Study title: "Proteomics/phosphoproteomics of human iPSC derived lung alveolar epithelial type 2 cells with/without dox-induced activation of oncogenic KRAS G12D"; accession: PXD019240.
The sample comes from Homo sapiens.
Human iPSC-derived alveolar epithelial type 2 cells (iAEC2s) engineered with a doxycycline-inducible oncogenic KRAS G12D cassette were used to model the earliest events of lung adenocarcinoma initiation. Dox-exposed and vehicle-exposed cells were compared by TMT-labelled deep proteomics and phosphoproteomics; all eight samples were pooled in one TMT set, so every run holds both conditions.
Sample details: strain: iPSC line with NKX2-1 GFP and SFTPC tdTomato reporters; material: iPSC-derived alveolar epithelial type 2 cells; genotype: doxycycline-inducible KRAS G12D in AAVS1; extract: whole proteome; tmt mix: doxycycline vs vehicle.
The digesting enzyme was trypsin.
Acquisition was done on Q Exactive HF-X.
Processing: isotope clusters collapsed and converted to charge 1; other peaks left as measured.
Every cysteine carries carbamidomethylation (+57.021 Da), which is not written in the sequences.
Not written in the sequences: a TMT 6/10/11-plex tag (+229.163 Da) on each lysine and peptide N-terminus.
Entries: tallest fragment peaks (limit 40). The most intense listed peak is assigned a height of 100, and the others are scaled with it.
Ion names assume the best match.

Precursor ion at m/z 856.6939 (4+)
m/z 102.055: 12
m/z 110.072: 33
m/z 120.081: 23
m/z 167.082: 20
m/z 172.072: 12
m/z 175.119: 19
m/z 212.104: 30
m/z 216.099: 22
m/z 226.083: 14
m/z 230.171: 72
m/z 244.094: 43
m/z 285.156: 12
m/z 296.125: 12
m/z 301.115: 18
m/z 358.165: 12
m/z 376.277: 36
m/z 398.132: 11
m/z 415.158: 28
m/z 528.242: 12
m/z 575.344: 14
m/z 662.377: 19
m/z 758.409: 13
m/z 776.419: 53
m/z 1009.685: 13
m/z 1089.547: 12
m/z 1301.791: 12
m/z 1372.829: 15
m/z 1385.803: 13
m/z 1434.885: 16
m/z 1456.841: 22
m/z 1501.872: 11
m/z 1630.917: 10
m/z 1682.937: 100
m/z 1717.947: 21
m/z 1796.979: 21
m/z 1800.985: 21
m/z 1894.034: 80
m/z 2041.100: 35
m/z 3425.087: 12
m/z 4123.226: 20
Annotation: 376.28 y1+ +K, 1009.69 y4+ +KYI, 1301.79 y6+ +YE, 1372.83 y7+ +A, 1501.87 y8+ +E, 1630.92 y9+ +E, 1717.95 y10+ +S, 575.34 b3+ +MTL, 662.38 b4+ +S, 776.42 b5+ +N, 1089.55 b8+ +PSE, 1800.99 y11-CH4SO+, 758.41 b5-H2O+, 102.06 Imm-E, 230.17 whole tag
Plausible peptides:
1. MTLSNPSELDELM(ox)SEEAYEKYIK 99%
Theoretical neutral mass: 3422.7446 Da; Precursor error: +0.6 ppm; Species: Homo sapiens; Measured neutral mass: 3422.746 Da; Order taken from the database: M1-L3, P6-E8, L9-M13, Y18-E19, K20-I22